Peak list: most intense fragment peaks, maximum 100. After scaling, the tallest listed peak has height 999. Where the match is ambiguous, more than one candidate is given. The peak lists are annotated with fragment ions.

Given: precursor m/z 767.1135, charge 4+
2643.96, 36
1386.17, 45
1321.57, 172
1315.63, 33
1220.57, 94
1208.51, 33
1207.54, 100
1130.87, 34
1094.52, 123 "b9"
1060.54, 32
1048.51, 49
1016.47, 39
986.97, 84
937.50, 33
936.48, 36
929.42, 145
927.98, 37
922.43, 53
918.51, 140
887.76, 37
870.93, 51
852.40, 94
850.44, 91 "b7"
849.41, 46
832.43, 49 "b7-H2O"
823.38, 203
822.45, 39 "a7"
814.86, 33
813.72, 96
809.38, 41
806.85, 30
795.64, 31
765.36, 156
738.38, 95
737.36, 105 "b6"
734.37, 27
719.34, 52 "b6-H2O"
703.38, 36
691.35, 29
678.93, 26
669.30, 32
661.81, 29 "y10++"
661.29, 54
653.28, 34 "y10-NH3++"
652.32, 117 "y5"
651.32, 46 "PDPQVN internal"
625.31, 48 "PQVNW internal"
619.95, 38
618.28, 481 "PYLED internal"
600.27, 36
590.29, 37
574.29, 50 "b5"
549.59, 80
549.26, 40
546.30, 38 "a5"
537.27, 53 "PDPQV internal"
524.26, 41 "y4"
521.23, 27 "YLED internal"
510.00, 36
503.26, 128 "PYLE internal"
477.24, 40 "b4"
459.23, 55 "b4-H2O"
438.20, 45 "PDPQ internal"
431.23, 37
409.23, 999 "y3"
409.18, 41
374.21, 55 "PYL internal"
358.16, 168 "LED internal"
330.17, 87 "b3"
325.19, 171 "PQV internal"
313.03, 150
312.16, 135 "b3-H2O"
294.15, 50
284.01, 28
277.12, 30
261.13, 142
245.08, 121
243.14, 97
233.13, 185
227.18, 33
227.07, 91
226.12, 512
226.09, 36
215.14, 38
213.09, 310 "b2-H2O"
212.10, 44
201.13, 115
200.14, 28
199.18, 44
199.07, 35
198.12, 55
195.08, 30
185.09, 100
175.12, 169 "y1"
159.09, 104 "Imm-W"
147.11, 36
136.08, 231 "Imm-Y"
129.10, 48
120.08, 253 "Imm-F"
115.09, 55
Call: ETVFPYLEDIPDPQVNWIPC[+57.0215]QDPHR
Estimated probability: 90%
Modifications: carbamidomethylation on C20 | Elemental formula: C139H201N35O42S | Mass error: -4.6 ppm | Source protein: Pantetheine hydrolase VNN2 (VNN2, O95498) | Protein's organism: Homo sapiens

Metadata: The sample analysed here came from Homo sapiens. The proteins were cleaved with trypsin. Peptide fragmentation: HCD.